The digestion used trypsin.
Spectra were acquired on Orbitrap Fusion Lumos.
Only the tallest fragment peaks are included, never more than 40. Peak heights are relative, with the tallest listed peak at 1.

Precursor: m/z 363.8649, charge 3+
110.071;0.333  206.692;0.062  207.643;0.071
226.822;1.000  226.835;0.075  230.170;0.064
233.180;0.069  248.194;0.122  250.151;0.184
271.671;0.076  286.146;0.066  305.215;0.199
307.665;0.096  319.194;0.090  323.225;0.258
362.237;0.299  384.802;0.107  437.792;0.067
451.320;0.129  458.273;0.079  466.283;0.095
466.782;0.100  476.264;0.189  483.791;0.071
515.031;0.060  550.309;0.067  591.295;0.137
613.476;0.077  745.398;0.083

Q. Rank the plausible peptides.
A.
* [TMTpro]-GHDMGLR: high, 85%

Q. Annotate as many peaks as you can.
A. 110.07 (imm. H); 250.15 (b2++); 305.22 (tag ion); 307.67 (b3++); 362.24 (b1); 476.26 (y4); 591.30 (y5)

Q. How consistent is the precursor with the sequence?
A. Error +0.7 ppm vs. calculated m/z 363.8647.

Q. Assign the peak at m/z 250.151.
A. m/z: 250.151 | Ion: b2++ | Description: the first 2 residues (GH), charge 2+

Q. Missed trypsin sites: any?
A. There are none.

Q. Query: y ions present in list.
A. y4 and y5.